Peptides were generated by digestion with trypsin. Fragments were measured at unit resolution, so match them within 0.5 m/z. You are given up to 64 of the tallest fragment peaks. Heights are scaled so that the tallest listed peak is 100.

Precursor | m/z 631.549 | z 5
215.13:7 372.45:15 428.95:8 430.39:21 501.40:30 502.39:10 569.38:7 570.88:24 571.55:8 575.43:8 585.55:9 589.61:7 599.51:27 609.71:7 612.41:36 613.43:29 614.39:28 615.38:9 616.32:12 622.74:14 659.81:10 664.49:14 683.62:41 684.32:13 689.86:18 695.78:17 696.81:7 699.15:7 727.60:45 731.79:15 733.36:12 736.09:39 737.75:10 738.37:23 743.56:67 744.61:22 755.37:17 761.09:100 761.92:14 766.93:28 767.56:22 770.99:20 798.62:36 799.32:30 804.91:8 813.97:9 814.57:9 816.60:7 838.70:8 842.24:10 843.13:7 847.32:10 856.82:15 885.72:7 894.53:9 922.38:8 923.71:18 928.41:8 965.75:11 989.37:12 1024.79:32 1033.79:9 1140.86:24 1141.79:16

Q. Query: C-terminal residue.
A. Lysine, written K.

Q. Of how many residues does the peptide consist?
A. Peptide length = 28 residues.

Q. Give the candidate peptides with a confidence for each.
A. DVLQITPHEIKDTLIEMAYSLIEAGLIK (confidence 99%)

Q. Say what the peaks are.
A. [(215.13, "b2"), (372.45, "y7++"), (428.95, "y8++"), (430.39, "y4"), (501.40, "y5"), (502.39, "y5 iso1"), (569.38, "b5"), (589.61, "y11++"), (612.41, "y6-H2O"), (616.32, "b16+++"), (683.62, "b18+++"), (695.78, "b12++"), (743.56, "y7"), (744.61, "y7 iso1"), (767.56, "b7"), (838.70, "y8-H2O"), (856.82, "y8 or y23-H2O+++"), (923.71, "b16++"), (965.75, "b26+++"), (989.37, "b17++"), (1024.79, "b18++"), (1033.79, "b9"), (1140.86, "b20-H2O++")]

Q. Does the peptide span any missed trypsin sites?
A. The peptide has 1, after K11.

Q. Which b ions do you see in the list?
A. b2, b5, b7, b9, b12, b16, b17, b18 and b26.